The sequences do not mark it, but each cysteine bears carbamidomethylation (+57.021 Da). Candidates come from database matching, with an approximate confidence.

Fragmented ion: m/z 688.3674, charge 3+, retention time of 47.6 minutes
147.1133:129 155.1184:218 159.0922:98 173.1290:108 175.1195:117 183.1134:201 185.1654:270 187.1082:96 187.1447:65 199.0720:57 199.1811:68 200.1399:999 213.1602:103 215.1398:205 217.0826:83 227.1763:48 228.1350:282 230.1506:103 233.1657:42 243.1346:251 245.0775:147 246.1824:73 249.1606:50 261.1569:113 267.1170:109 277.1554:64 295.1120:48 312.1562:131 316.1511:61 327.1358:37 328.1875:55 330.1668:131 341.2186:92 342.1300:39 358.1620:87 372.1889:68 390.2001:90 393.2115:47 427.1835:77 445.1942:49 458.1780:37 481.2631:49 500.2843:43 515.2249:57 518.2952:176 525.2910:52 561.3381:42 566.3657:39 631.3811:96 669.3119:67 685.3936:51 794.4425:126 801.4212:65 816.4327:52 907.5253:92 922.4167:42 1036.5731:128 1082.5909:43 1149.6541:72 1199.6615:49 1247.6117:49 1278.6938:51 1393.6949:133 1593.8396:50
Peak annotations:
- 147.1133: y1
- 261.1569: y2
- 390.2001: y3
- 518.2952: y4
- 631.3811: y5
- 794.4425: y6
- 907.5253: y7
- 1036.5731: y8
- 1149.6541: y9
- 1278.6938: y10
- 1593.8396: y13
- 228.1350: b2
- 341.2186: b3
- 372.1889: y3-H2O
- 500.2843: y4-H2O
- 200.1399: a2
- 199.0720: int ES-H2O
- 199.1811: int II-CO
- 215.1398: int IE-CO
- 217.0826: int ES
- 227.1763: int II
- 243.1346: int IE
- 245.0775: int DE
- 249.1606: int LY-CO
- 277.1554: int LY
- 312.1562: int IES-H2O
- 316.1511: int SLD
- 330.1668: int IES
- 358.1620: int LDE
- 445.1942: int ESLD
Call: NIIESLDELELYLKENK
Probability: 99%
PTMs: none; Molecular formula: C92H151N21O32; From protein: methionine--tRNA ligase (PF3D7_1034900, Q8IJ60); Order not shown by the fragments: N1-I2, S5-D7

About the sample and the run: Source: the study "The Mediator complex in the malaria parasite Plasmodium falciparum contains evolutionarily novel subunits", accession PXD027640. Sample species: Plasmodium falciparum 3D7. Recorded for this sample: strain: 3D7; genotype: PfMed31 HA-tagged; treatment: bait: PfMed31-HA. Proteins were cut into peptides with trypsin. Spectra from Q Exactive.